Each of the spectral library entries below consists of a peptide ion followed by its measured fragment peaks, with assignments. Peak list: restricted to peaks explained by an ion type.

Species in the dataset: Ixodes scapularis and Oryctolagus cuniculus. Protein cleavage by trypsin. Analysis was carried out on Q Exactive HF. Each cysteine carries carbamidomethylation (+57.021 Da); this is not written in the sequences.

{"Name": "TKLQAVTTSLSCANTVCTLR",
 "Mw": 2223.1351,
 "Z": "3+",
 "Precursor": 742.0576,
 "data": [[175.120, 68, "y1"], [299.172, 55, "internal QAV"], [389.252, 24, "y3"], [549.287, 100, "y4"], [641.401, 30, "b6"], [648.356, 81, "y5"], [749.404, 59, "y6"], [845.427, 24, "y7-H2O"], [846.430, 39, "y7-NH3"], [863.447, 95, "y7"], [917.456, 37, "y8-NH3"], [930.524, 29, "b9"], [934.488, 64, "y8"], [1094.519, 33, "y9"], [1181.548, 51, "y10"], [1361.718, 21, "b13"], [1363.661, 29, "y12-H2O"], [1364.647, 27, "y12-NH3"]]}
Certainty: high, 99%

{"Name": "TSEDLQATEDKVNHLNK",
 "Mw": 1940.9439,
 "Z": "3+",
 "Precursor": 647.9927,
 "data": [[147.114, 25, "y1"], [161.093, 53, "a2"], [171.078, 18, "b2-H2O"], [189.088, 43, "b2"], [244.130, 15, "y2-NH3"], [261.158, 38, "y2"], [283.142, 42, "internal QAT-H2O"], [300.120, 14, "b3-H2O"], [301.153, 100, "internal QAT"], [374.242, 16, "y3"], [414.237, 35, "internal LQAT"], [484.273, 14, "y8 2+"], [599.317, 15, "y10 2+"], [634.838, 17, "y11 2+"], [690.361, 36, "y12-NH3 2+"], [755.414, 23, "y13 2+"], [804.405, 15, "y14-NH3 2+"], [812.920, 28, "y14 2+"], [852.518, 16, "y7"], [877.448, 39, "y15 2+"], [920.958, 20, "y16 2+"], [1096.576, 15, "y9"], [1197.637, 18, "y10"]]}
Certainty: high, 99%

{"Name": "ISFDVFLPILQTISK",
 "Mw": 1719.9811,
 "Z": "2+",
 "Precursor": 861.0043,
 "data": [[120.082, 19, "Imm-F"], [173.129, 6, "a2"], [183.150, 3, "internal LP-CO"], [187.109, 5, "internal DV-CO"], [201.125, 12, "b2"], [207.114, 5, "internal SF-CO"], [211.145, 4, "internal LP"], [215.104, 3, "internal DV"], [233.166, 3, "internal FL-CO"], [234.147, 6, "y2"], [235.109, 6, "internal SF"], [247.146, 7, "internal VF"], [261.161, 4, "internal FL"], [263.104, 8, "internal FD"], [324.229, 5, "internal LPI"], [330.183, 6, "b3-H2O"], [347.230, 3, "y3"], [350.137, 32, "internal SFD"], [360.229, 4, "internal VFL"], [362.173, 12, "internal FDV"], [430.236, 3, "internal QTIS"], [445.210, 3, "b4-H2O"], [448.280, 9, "y4"], [449.206, 16, "internal SFDV"], [452.290, 8, "internal PILQ"], [463.222, 15, "b4"], [475.258, 5, "internal DVFL"], [534.296, 6, "a5"], [544.279, 5, "b5-H2O"], [553.337, 5, "internal PILQT"], [558.327, 2, "y5-H2O"], [559.315, 2, "y5-NH3"], [562.292, 5, "b5"], [576.339, 6, "y5"], [666.424, 6, "internal PILQTI"], [689.424, 10, "y6"], [691.346, 7, "b6-H2O"], [709.361, 7, "b6"], [881.550, 4, "y8-H2O"], [899.562, 100, "y8"], [1012.648, 24, "y9"], [1159.718, 35, "y10"], [1258.781, 5, "y11"], [1373.817, 3, "y12"]]}
Certainty: high, 99%